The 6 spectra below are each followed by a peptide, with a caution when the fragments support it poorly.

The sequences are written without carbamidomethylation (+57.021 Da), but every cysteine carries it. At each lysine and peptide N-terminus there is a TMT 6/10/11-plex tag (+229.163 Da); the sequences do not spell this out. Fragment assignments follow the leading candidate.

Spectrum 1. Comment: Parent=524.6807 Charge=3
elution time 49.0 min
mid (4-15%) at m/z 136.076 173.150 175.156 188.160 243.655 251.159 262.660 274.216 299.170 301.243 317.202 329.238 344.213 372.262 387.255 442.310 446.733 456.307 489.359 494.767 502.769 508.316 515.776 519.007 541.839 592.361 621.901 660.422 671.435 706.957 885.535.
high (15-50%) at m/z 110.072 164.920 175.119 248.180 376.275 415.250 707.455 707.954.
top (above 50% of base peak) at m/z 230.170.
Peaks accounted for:
* 376.28 = y1+ +K
* 489.36 = y2+ +L
* 660.42 = y4+ +GN
* 885.54 = y7+ +GPA
* 621.90 = y8++ +K
* 329.24 = b1+ +V
* 372.26 = b3++ +KG
* 456.31 = b5++ +PA
* 541.84 = b7++ +GN
* 301.24 = a1+
* 230.17 = intact tag
Peptide call: VKGPAGNLK picked at isotope +1 (99%)
Calculated mass: 1570.0175 Da
Organism: Mus musculus

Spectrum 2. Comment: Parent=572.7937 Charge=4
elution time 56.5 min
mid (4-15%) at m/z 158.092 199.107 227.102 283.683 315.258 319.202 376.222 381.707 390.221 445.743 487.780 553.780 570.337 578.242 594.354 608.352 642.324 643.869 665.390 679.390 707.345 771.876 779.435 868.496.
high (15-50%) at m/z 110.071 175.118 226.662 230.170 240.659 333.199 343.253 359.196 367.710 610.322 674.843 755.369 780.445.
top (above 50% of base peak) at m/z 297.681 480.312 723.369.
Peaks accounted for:
* 175.12 = y1+ +R
* 642.32 = y11++
* 755.37 = y13++ +PE
* 343.25 = b1+ +I
* 480.31 = b2+ +H
* 240.66 = b2++
* 594.35 = b3+ +N
* 297.68 = b3++
* 665.39 = b4+ +A
* 333.20 = b4++
* 779.44 = b5+ +N
* 390.22 = b5++
* 707.35 = b11++
* 158.09 = y1-NH3+
* 570.34 = y5-CH4SO+
* 868.50 = y8-CH4SO+
* 610.32 = y11-CH4SO++
* 723.37 = y13-CH4SO++
* 381.71 = b5-NH3++
* 315.26 = a1+
* 199.11 = internal PE-CO
* 227.10 = internal PE
* 578.24 = internal PELTD[Cation:Na]
* 110.07 = immonium H
* 230.17 = intact tag
Peptide call: IHNANPELTDGQIQAM[Oxidation]LR + a sodium ion in place of a proton (+21.982 Da) (site open) (40%); else anything else (60%)

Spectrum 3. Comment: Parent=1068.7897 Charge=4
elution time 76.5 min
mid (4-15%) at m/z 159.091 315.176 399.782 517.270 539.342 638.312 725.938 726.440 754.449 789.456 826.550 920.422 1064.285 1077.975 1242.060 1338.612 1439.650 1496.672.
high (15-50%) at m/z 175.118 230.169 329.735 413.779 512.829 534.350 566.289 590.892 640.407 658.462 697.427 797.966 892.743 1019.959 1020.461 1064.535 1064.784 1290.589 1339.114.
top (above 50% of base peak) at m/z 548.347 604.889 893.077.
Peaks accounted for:
* 175.12 = y1+ +R
* 517.27 = y4+ +VNE
* 566.29 = y9++
* 1019.96 = y16++
* 1338.61 = y22++
* 892.74 = y22+++
* 658.46 = b2+ +AK
* 329.74 = b2++
* 826.55 = b4+ +PA
* 413.78 = b4++
* 512.83 = b6++ +PT
* 548.35 = b7++ +A
* 604.89 = b8++ +L
* 640.41 = b9++ +A
* 697.43 = b10++ +N
* 725.94 = b11++ +G
* 754.45 = b12++ +G
* 797.97 = b13++ +S
* 539.34 = b7-H2O++
* 789.46 = b13-NH3++
* 638.31 = internal PPSLQD
* 159.09 = immonium W
* 230.17 = intact tag
* 726.44 = b11++ isotope
* 893.08 = y22+++ isotope
* 1020.46 = y16++ isotope
* 1339.11 = y22++ isotope
Peptide call: AKPAPTALANGGSPPSLQDAEWYWGDISREEVNER picked at isotope +2 (55%); else AKPAPTALANGGSPPSLQ[Deamidated]DAEWYWGDISREEVNER picked at isotope +1 (35%)
Organism: Mus musculus

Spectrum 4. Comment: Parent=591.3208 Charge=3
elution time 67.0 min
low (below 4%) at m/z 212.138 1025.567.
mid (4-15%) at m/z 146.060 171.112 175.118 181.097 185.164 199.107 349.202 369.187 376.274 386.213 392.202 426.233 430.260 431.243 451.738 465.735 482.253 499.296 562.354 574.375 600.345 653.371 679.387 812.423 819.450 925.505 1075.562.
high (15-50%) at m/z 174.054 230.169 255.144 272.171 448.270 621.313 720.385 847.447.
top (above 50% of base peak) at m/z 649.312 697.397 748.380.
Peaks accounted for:
* 175.12 = y1+ +R
* 272.17 = y2+ +P
* 386.21 = y3+ +N
* 499.30 = y4+ +I
* 600.35 = y5+ +T
* 697.40 = y6+ +P
* 349.20 = y6++
* 812.42 = y7+ +D
* 925.51 = y8+ +I
* 431.24 = b3+ +GGS
* 649.31 = b4+ +W[Dioxidation]
* 748.38 = b5+ +V
* 847.45 = b6+ +V
* 1075.56 = b8+ +ID
* 255.14 = y2-NH3+
* 369.19 = y3-NH3+
* 679.39 = y6-H2O+
* 621.31 = a4+
* 720.39 = a5+
* 819.45 = a6+
* 171.11 = internal PT-CO
* 181.10 = internal PT-H2O
* 199.11 = internal PT
* 426.23 = internal PTIN
* 230.17 = intact tag
Peptide call: GGSW[Dioxidation]VVIDPTINPR (90%)
Calculated mass: 1770.9467 Da
Organism: Mus musculus

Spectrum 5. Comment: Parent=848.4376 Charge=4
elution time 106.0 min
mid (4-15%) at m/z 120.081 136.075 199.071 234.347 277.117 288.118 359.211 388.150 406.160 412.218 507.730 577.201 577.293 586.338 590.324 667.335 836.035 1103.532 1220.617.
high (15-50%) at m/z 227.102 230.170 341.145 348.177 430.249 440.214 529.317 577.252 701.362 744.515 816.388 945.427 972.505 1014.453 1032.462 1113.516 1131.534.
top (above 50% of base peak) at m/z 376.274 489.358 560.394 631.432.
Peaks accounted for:
* 376.27 = y1+ +K
* 489.36 = y2+ +L
* 560.39 = y3+ +A
* 631.43 = y4+ +A
* 744.52 = y5+ +L
* 359.21 = b1+ +E
* 430.25 = b2+ +A
* 529.32 = b3+ +V
* 586.34 = b4+ +G
* 701.36 = b5+ +D
* 816.39 = b6+ +D
* 945.43 = b7+ +E
* 1032.46 = b8+ +S
* 1131.53 = b9+ +V
* 1014.45 = b8-H2O+
* 1113.52 = b9-H2O+
* 1103.53 = a9+
* 227.10 = internal PE
* 288.12 = internal TAD
* 341.15 = internal PEN
* 440.21 = internal VPEN
* 667.34 = internal PENVLN
* 120.08 = immonium F
* 230.17 = intact tag
Peptide call: EAVGDDESVPENVLNFDDLTADALAALK picked at isotope +1 (90%)
Calculated mass: 3388.7292 Da
Organism: Mus musculus

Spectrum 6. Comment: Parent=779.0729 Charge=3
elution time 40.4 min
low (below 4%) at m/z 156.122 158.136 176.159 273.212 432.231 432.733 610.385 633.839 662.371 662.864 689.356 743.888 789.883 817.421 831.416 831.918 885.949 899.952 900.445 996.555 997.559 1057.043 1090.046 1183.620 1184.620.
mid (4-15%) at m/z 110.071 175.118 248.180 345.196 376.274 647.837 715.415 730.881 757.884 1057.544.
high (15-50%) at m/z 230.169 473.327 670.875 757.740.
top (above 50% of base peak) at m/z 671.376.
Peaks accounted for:
* 376.27 = y1+ +K
* 473.33 = y2+ +P
* 610.39 = y3+ +H
* 345.20 = b1+ +D
* 647.84 = b7++
* 789.88 = b9++ +M[Oxidation]H
* 757.74 = parent-CH4SO+++
* 110.07 = immonium H
* 230.17 = intact tag
Peptide call: DTQAM[Dioxidation]KEM[Oxidation]HFHPK (85%); else anything else (15%)
Calculated mass: 2334.2069 Da

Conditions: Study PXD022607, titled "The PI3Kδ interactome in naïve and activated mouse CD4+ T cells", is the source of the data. Sample from Mus musculus. Sample conditions: material: CD4+ T cell blasts; extract: streptavidin affinity purification; mixed: p110δ-AviTag vs control pull-down, unstimulated vs TCR-stimulated. The proteins underwent trypsin digestion. Spectra were acquired by HCD fragmentation; the instrument was Q Exactive Plus.